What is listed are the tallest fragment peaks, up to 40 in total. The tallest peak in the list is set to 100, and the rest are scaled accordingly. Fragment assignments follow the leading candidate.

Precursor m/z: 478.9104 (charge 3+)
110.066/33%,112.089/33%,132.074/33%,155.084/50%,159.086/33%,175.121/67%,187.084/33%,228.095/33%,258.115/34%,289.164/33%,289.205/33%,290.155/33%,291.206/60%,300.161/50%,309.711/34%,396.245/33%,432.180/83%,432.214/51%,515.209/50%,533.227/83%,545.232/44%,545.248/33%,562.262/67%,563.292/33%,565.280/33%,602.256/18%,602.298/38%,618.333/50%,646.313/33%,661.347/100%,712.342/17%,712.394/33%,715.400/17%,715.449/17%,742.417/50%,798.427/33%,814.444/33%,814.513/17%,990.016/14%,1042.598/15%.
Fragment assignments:
mz,ion
175.121,y1
289.164,y2
432.180,b3
515.209,b4-H2O
533.227,b4
545.248,y4-NH3
562.262,y4
646.313,b5
661.347,y5
What it could be: {"[iTRAQ4plex]-GDDTLQVWSNR": 0.99}
Modifications: an iTRAQ 4-plex tag on the N-terminus | Formula: C58[13C]3H95N18[15N]O21 | Calculated monoisotopic mass: 1433.7021 Da | Mass error: +5.1 ppm | Intensity explained: 35% | Order not fixed by the main ion series: G1-D3, W8-S9

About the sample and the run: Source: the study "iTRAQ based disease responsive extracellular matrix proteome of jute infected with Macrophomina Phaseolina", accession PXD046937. The sample under study is from Corchorus olitorius. The proteins had been digested by trypsin. These spectra were measured on TripleTOF 6600.